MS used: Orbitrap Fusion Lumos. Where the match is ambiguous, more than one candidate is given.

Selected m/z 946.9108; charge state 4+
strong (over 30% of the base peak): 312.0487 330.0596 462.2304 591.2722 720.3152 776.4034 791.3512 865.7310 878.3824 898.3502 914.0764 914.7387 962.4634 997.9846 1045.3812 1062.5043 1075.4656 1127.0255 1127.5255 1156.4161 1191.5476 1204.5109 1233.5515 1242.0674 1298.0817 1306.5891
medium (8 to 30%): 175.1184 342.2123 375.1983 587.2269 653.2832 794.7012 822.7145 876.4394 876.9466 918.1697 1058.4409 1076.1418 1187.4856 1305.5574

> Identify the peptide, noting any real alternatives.
KVNPPSGEEKKEVEAEGDAEEETEQS[+79.9663]SAEESAER
How sure: 95%
Alternative assignments: KVNPPSGEEKKEVEAEGDAEEETEQSS[+79.9663]AEESAER (prob. 5%)
The site of the modification is ambiguous.

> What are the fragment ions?
175.1184 is y1, 375.1983 is y3, 462.2304 is y4, 591.2722 is y5, 720.3152 is y6, 791.3512 is y7, 878.3824 is y8, 1045.3812 is y9, 587.2269 is y10²⁺, 342.2123 is b3, 776.4034 is b14²⁺, 876.4394 is b16²⁺, 962.4634 is b18²⁺, 997.9846 is b19²⁺, 1062.5043 is b20²⁺, 1127.0255 is b21²⁺, 1191.5476 is b22²⁺, 794.7012 is b22³⁺, 1242.0674 is b23²⁺, 1306.5891 is b24²⁺, 914.0764 is b25³⁺, 1075.4656 is y10-H3PO4, 1156.4161 is y10-NH3, 1204.5109 is y11-H3PO4, 1305.5574 is y12-H3PO4, 653.2832 is y12-H3PO4²⁺, 1233.5515 is b23-NH3²⁺, 1298.0817 is b24-NH3²⁺, 876.9466 is b16²⁺ isotope, 1127.5255 is b21²⁺ isotope